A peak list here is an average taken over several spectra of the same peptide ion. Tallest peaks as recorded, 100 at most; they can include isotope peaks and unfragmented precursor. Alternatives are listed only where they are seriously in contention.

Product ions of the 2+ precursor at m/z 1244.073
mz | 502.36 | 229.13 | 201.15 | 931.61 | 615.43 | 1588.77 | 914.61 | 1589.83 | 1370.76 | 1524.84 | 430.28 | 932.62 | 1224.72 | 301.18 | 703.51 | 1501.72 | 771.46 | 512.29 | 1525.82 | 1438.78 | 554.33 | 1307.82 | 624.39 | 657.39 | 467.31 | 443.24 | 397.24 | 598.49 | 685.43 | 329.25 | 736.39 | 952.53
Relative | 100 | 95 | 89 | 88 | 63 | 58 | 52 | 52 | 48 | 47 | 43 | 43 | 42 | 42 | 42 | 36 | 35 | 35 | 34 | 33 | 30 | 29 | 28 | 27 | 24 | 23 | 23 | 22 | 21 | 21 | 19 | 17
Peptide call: DLLNDAEQSMM(+15.99)EYQTSIQNLK
Reliability: 60%
Runners-up: DLLNDAEQSM(+15.99)MEYQTSIQNLK (prob. 30%)
These differ only in where the modification sits.
Fragment assignments, assuming the first: 502.36 is y4; 615.43 is y5; 931.61 is y8; 1370.76 is y11; 1501.72 is y12; 1588.77 is y13; 229.13 is b2; 771.46 is b7; 598.49 is y5-NH3; 685.43 is y6-NH3; 554.33 is b5-NH3; 624.39 is b6-H2O; 201.15 is a2; 932.62 is y8 iso1; 1589.83 is y13 iso1

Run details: organism=Zea mays. Fragmentation method: HCD. Fragment tolerance: 0.5 m/z.